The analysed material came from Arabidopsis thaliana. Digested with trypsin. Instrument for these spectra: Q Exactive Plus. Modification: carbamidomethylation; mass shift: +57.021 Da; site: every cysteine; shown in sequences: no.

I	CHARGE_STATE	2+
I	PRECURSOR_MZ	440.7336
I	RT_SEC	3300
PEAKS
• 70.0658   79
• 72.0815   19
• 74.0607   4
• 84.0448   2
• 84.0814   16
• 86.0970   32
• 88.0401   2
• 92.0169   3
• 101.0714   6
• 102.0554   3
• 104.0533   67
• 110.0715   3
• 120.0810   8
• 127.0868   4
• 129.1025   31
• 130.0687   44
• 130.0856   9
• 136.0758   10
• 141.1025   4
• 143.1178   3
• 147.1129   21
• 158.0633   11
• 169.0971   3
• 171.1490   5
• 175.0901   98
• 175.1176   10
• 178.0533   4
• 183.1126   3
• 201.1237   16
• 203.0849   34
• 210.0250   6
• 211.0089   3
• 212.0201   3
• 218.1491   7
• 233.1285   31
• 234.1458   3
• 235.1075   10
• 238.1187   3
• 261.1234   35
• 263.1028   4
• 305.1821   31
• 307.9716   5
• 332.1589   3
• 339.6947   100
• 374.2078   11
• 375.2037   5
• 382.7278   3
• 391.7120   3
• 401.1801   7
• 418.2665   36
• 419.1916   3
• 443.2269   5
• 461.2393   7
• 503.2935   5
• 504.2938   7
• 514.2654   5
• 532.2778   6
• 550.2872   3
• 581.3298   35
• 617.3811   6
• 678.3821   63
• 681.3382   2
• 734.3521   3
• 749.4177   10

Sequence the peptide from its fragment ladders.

Converting the precursor at m/z 440.7336 (2+) to neutral mass gives 879.453 Da.

Reading from the C-terminal end, the y series starts at water plus a proton (19.018):
y1 147.1129: +128.0951 = K
y2 218.1491: +71.0362 = A
y3 305.1821: +87.0330 = S
y4 418.2665: +113.0844 = L/I
y5 581.3298: +163.0633 = Y
y6 678.3821: +97.0523 = P
y7 749.4177: +71.0356 = A
The whole peptide (MH+) lies 131.04 above the last y ion, matching M

The b-ion series, read from the N-terminus, with a start of 1.007 (one proton):
b2 203.0849: +202.0776 = a gap consistent with A + M, or D + S, or T + T
b 734.3521: +531.2672 = residues left unassigned
Spacing between the final b ion and MH+ minus water: 128.10 = K

Assigned peptide MAPYISAK, theoretical mass 879.452 Da. These steps cannot tell L from I.

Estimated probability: 0.99
What each peak is:
* 147.11 = y(1)
* 218.15 = y(2)
* 305.18 = y(3)
* 418.27 = y(4)
* 581.33 = y(5)
* 678.38 = y(6)
* 339.69 = y(6)^2
* 749.42 = y(7)
* 203.08 = b(2)
* 734.35 = b(7)
* 129.10 = y(1)-H2O
* 130.09 = y(1)-NH3
* 201.12 = y(2)-NH3
* 175.09 = a(2)
* 141.10 = internal AP-CO
* 169.10 = internal AP
* 233.13 = internal PY-CO
* 261.12 = internal PY
* 332.16 = internal APY
* 374.21 = internal PYI
* 461.24 = internal PYIS
* 532.28 = internal PYISA
* 70.07 = Imm-P
* 84.08 = Imm-K-NH3
* 86.10 = Imm-L/I
* 104.05 = Imm-M
* 136.08 = Imm-Y